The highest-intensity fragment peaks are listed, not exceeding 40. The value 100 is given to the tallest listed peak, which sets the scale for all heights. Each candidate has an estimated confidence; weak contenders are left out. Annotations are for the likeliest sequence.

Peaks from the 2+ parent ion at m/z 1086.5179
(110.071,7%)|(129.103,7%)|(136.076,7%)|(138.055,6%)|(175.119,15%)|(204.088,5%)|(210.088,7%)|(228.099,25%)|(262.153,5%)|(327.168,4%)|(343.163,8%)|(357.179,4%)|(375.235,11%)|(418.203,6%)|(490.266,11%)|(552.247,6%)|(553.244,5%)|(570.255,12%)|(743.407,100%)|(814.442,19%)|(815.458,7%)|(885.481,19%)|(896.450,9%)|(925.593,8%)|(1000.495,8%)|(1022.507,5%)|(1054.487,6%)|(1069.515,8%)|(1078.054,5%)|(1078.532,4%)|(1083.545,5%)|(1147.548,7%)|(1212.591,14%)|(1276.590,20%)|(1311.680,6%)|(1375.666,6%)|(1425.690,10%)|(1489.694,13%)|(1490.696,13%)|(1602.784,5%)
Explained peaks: 175.119 (y(1) +R) | 262.153 (y(2) +S) | 375.235 (y(3) +L) | 490.266 (y(4) +D) | 743.407 (y(7) +PGV) | 814.442 (y(8) +A) | 885.481 (y(9) +A) | 1000.495 (y(10) +D) | 1147.548 (y(11) +M[Oxidation]) | 1276.590 (y(12) +E) | 1375.666 (y(13) +V) | 1489.694 (y(14) +N) | 1602.784 (y(15) +I) | 228.099 (b(2) +[Acetyl]-GQ) | 327.168 (b(3) +V) | 570.255 (b(6) +GGE) | 896.450 (b(9) +INV) | 1083.545 (y(11)-CH4SO) | 1212.591 (y(12)-CH4SO) | 210.088 (b(2)-H2O) | 552.247 (b(6)-H2O) | 343.163 (internal NVE) | 357.179 (internal EIN) | 1490.696 (y(14) isotope)
Assignment: [Acetyl]-GQVGGEINVEM[Oxidation]DAAPGVDLSR [75%]; else another sequence or form [25%]
Precursor neutral mass: 2171.021 Da

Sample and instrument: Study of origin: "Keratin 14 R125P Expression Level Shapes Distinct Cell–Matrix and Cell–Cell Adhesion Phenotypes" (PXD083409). Taxon: Homo sapiens. Sample details: material: integrin adhesion complexes from keratinocytes; time: 72 h culture; extract: DTBP-crosslinked integrin adhesion complex isolation, in-gel trypsin digestion. The digest was prepared with trypsin. Instrument = Q Exactive HF.